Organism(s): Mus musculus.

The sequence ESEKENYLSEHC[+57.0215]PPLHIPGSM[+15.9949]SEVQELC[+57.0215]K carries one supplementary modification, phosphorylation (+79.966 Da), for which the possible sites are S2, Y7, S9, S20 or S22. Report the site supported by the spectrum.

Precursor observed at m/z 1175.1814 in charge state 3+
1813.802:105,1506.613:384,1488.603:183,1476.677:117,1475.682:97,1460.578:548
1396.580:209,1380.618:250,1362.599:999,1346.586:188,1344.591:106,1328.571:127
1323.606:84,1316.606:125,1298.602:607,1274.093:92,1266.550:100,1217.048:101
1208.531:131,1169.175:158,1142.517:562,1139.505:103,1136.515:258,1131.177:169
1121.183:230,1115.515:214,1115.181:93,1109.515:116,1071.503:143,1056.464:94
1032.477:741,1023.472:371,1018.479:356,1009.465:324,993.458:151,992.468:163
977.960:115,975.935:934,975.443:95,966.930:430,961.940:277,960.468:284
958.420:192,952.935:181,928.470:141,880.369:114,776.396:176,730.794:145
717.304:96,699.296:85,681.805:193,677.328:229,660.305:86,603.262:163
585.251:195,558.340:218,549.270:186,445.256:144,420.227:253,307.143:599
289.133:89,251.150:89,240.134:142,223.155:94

Position of the modification: S20. Written out: ESEKENYLSEHC[+57.0215]PPLHIPGS[+79.9663]M[+15.9949]SEVQELC[+57.0215]K. Take y8 at 992.468 and y9 at 1139.505: this evidence fits S20 and not S22. The assignment to S20 agrees with b16++ at 975.935, b17++ at 1032.477 and y12 at 1460.578, while the assignment to S9 does not. Compatible with b16++ at 975.935, b17++ at 1032.477 and y12 at 1460.578: S20. Not compatible: Y7.

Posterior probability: 98%
Identified fragments:
307.143 y2 +C[+57.0215]K
420.227 y3 +L
549.270 y4 +E
677.328 y5 +Q
776.396 y6 +V
992.468 y8 +SE
1139.505 y9 +M[+15.9949]
1460.578 y12 +PGS[+79.9663]
730.794 y12++
1009.465 y17++
603.262 b5
717.304 b6 +N
880.369 b7 +Y
993.458 b8 +L
1346.586 b11 +SEH
1506.613 b12 +C[+57.0215]
1813.802 b15 +PPL
975.935 b16++ +H
1032.477 b17++ +I
1109.515 b19++ +PG
289.133 y2-H2O
660.305 y5-NH3
1208.531 y10-H3PO4
1362.599 y12-H3PO4
1396.580 y12-CH4SO
681.805 y12-H3PO4++
1475.682 y13-H3PO4
960.468 y17-H3PO4++
1217.048 y21-H3PO4++
1476.677 y25-H3PO4++
585.251 b5-H2O
699.296 b6-H2O
975.443 b8-H2O
1328.571 b11-H2O
1488.603 b12-H2O
966.930 b16-H2O++
1023.472 b17-H2O++
1142.517 p-H3PO4+++
1169.175 p-H2O+++
223.155 LH-CO internal
251.150 LH internal
445.256 PPLH internal
558.340 PPLHI internal